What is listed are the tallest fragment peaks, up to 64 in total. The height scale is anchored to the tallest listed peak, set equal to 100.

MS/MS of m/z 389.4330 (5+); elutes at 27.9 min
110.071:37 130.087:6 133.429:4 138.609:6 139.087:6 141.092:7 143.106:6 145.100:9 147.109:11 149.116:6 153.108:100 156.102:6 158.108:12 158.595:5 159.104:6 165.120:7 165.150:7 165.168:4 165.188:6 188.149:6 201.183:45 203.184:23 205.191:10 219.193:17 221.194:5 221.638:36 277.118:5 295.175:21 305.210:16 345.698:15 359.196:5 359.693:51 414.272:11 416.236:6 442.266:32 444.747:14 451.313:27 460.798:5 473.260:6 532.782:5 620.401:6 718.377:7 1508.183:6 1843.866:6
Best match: [iTRAQ8plex]-HFELGGDK[iTRAQ8plex]K[iTRAQ8plex]
Reliability: 99%
PTMs: an iTRAQ 8-plex tag on the N-terminus, an iTRAQ 8-plex tag on K8 and an iTRAQ 8-plex tag on K9; Chemical formula: C67[13C]21H143N22[15N]3O23; Calculated monoisotopic mass: 1942.1404 Da; Precursor error: -6.1 ppm; Explained intensity: 41%; Bond coverage: 7 of 8; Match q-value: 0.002; Measured neutral mass: 1942.129 Da
Ions assigned: 451.313 y1, 442.266 b1, 221.638 b1 2+, 295.175 b2 2+, 718.377 b3, 359.693 b3 2+, 416.236 b4 2+, 444.747 b5 2+, 473.260 b6 2+, 414.272 a1, 110.071 imm(H), 305.210 intact tag

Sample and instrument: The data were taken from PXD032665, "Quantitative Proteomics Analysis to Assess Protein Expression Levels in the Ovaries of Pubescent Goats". Sample source (organism): Capra hircus. Sample details: strain: Anhui white goat; material: ovary; itraq mix: prepubertal and pubertal ovaries. Protease for the digest: trypsin. Tandem mass spectra were obtained on Q Exactive HF.